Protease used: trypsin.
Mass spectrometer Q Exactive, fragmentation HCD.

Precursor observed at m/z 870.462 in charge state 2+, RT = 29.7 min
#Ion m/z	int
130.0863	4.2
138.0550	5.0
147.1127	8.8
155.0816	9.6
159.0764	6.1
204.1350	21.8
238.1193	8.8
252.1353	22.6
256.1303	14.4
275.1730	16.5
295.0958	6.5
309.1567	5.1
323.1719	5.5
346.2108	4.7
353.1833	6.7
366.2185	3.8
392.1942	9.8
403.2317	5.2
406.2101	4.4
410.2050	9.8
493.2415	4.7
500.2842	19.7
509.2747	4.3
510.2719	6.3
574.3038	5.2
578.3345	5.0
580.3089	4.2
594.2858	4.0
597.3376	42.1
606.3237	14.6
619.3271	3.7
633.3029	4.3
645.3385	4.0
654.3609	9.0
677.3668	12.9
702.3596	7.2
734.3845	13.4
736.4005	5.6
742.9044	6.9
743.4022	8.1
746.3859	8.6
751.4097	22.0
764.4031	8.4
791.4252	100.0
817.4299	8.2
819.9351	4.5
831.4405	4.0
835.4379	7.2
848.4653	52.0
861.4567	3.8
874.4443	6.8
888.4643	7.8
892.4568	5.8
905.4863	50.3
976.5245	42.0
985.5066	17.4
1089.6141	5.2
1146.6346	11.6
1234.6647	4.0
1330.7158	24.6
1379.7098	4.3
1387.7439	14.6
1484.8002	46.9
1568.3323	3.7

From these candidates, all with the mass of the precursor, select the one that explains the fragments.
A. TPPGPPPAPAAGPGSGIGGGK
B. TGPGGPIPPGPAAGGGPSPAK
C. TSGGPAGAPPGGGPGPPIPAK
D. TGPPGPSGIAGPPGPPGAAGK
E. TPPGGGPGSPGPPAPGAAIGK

D; TGPPGPSGIAGPPGPPGAAGK.

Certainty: almost certain
Peak annotations:
* 147.1127 = y1
* 204.1350 = y2
* 275.1730 = y3
* 346.2108 = y4
* 403.2317 = y5
* 500.2842 = y6
* 597.3376 = y7
* 654.3609 = y8
* 751.4097 = y9
* 848.4653 = y10
* 905.4863 = y11
* 976.5245 = y12
* 1089.6141 = y13
* 1146.6346 = y14
* 1330.7158 = y16
* 1387.7439 = y17
* 1484.8002 = y18
* 742.9044 = y18 2+
* 791.4252 = y19 2+
* 819.9351 = y20 2+
* 159.0764 = b2
* 256.1303 = b3
* 353.1833 = b4
* 410.2050 = b5
* 594.2858 = b7
* 764.4031 = b9
* 835.4379 = b10
* 892.4568 = b11
* 130.0863 = y1-NH3
* 580.3089 = y7-NH3
* 734.3845 = y9-NH3
* 831.4405 = y10-NH3
* 888.4643 = y11-NH3
* 238.1193 = b3-H2O
* 392.1942 = b5-H2O
* 633.3029 = b8-H2O
* 746.3859 = b9-H2O
* 817.4299 = b10-H2O
* 874.4443 = b11-H2O
* 736.4005 = a9
* 861.4567 = precursor-H2O 2+
* 155.0816 = int GP
* 252.1353 = int GPP
* 309.1567 = int GPPG
* 323.1719 = int AGPP
* 406.2101 = int PGPPG
* 493.2415 = int PPGPSG
* 509.2747 = int PGPSGI
* 743.4022 = y18 2+ isotope